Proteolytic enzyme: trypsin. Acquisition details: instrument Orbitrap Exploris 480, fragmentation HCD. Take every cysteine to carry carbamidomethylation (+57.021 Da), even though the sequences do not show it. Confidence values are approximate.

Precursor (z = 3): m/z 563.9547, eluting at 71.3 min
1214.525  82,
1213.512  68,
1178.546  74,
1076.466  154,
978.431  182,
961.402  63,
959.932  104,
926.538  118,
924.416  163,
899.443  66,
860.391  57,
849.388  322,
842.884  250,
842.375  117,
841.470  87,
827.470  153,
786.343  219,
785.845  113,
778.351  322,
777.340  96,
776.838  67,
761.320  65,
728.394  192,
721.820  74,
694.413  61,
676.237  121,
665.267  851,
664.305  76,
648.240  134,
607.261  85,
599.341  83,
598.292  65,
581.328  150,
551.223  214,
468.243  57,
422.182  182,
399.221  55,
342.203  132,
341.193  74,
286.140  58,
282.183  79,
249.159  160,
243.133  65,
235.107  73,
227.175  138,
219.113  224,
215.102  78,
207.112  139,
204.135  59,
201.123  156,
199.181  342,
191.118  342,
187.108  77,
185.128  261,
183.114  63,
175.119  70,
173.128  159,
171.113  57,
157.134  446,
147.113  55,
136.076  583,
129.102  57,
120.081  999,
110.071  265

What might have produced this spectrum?
ILDVASLEALNECSR
Posterior probability: 99%

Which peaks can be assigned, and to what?
- y1, 175.119
- y3, 422.182
- y4, 551.223
- y5, 665.267
- y6, 778.351
- y7, 849.388
- y8, 978.431
- y10, 1178.546
- b2, 227.175
- b3, 342.203
- b6, 599.341
- b8, 841.470
- y5-NH3, 648.240
- y6-NH3, 761.320
- y8-NH3, 961.402
- b6-H2O, 581.328
- b7-H2O, 694.413
- a2, 199.181
- internal-DVA, 286.140
- internal-LDVA, 399.221
Probable second peptide in the scan: LAFAYLEDLHSEFDEQHGK, charge 4, m/z 563.02; its peaks: y1 147.113, b2 185.128, y2 204.135, y3 341.193, y5 598.292, y7 860.391, y9 1076.466